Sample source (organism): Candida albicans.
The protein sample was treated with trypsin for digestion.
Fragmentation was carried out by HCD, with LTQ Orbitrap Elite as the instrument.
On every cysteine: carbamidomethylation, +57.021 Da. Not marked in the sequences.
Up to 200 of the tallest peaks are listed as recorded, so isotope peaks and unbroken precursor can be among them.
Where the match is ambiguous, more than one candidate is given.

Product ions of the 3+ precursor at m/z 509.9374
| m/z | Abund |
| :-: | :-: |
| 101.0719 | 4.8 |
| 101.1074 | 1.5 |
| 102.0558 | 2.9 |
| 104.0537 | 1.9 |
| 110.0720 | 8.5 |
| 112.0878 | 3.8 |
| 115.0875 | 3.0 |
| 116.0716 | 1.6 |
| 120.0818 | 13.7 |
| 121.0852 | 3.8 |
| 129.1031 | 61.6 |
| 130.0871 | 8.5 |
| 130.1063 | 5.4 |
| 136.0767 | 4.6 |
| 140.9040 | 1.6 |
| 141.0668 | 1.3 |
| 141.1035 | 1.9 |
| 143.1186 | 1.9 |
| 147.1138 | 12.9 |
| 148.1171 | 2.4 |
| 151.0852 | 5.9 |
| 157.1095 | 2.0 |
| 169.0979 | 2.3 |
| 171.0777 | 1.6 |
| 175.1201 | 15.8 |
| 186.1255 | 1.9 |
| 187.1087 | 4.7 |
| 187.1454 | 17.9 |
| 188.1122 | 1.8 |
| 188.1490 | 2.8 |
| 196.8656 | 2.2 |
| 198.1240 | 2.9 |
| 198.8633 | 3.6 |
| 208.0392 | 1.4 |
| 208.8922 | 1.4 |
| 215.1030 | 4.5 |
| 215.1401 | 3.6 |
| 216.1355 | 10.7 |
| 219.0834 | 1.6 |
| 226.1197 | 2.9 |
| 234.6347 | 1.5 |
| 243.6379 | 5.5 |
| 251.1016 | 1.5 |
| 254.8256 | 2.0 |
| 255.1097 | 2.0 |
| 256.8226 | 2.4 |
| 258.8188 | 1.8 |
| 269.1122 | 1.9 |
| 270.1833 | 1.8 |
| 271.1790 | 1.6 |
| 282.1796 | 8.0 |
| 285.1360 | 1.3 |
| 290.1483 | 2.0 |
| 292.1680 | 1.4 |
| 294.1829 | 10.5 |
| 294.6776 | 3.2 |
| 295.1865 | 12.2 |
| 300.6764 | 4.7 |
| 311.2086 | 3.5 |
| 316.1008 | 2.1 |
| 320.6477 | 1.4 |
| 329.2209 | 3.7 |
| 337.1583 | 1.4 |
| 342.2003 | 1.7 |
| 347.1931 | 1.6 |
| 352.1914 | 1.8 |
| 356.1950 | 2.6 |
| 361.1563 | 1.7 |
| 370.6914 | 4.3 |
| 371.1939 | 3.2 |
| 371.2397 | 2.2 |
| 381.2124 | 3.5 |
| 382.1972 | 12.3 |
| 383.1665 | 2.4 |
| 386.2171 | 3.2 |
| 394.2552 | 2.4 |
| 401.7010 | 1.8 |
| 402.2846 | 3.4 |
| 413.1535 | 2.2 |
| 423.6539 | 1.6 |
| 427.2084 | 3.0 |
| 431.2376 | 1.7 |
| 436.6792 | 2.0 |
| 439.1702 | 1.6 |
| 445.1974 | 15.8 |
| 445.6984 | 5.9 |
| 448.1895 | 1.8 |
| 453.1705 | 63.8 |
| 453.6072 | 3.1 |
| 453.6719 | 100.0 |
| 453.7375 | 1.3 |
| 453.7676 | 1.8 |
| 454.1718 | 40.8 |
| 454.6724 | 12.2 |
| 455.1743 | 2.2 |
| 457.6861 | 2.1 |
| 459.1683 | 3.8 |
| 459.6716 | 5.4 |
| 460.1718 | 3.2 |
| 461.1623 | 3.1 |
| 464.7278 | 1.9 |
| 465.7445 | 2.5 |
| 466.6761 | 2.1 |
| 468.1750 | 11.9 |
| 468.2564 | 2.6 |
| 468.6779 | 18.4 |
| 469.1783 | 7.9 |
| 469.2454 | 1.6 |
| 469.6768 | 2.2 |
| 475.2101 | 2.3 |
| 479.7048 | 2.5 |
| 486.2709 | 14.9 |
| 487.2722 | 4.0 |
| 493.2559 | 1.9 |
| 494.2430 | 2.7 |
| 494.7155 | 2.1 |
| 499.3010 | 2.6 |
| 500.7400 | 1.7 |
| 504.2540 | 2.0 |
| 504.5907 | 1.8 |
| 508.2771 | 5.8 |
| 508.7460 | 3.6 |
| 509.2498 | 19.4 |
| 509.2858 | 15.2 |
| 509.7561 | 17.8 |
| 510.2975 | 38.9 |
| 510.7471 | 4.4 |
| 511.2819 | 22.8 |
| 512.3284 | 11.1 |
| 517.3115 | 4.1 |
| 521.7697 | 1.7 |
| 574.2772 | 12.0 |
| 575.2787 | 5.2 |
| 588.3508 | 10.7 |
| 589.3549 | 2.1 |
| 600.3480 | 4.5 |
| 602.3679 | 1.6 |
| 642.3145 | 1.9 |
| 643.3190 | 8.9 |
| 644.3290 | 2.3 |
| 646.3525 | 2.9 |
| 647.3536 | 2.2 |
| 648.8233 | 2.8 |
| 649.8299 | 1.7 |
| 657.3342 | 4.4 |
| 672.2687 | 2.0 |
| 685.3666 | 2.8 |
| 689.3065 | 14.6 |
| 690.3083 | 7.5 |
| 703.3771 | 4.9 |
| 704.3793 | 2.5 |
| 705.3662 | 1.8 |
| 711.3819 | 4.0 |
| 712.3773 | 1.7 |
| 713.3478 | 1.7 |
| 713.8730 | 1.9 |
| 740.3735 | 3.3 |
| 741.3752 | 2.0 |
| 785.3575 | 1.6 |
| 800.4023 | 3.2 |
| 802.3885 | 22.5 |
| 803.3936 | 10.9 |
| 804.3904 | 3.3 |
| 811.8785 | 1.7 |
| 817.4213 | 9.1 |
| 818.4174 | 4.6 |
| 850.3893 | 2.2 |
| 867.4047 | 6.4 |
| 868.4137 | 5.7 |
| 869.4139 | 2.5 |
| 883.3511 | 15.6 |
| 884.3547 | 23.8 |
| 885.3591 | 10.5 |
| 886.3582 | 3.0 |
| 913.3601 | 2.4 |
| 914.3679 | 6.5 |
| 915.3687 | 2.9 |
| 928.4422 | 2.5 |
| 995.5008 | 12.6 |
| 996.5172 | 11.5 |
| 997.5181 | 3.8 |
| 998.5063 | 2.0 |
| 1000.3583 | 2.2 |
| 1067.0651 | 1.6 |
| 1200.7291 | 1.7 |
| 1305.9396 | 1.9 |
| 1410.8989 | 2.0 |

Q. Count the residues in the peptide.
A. Its length is 13 residues.

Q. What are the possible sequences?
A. TLRDPQNDADRVK (99%)

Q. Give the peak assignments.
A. immonium Q 101.0719 | immonium K 101.1074 | immonium R-NH3 112.0878 | y1-H2O 129.1031 | y1-NH3 130.0871 | y1-H2O isotope 130.1063 | y1 147.1138 | y1 isotope 148.1171 | b3^2+ 186.1255 | a2 187.1454 | a2 isotope 188.1490 | b2 215.1401 | b4-H2O^2+ 234.6347 | b4^2+ 243.6379 | b5^2+ 292.1680 | y5^2+ 294.6776 | b6-H2O^2+ 347.1931 | y6^2+ 352.1914 | b6^2+ 356.1950 | b3 371.2397 | y3 402.2846 | y8-NH3^2+ 464.7278 | b4-H2O 468.2564 | b4-NH3 469.2454 | b4 486.2709 | b4 isotope 487.2722 | y4-H2O 499.3010 | y4 517.3115 | y9^2+ 521.7697 | y5 588.3508 | y5 isotope 589.3549 | y11-NH3^2+ 648.8233 | y11^2+ 657.3342 | y6-H2O 685.3666 | y6 703.3771 | y6 isotope 704.3793 | y12-NH3^2+ 705.3662 | b6 711.3819 | y12^2+ 713.8730 | y7 817.4213 | y7 isotope 818.4174

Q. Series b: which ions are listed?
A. b2, b3, b4, b5 and b6.

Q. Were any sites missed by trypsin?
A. Yes: after R3 and R11 (2 in all).

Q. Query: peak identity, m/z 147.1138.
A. The peak at m/z 147.1138 is assigned to y1, which represents the last residue (K), charge 1+.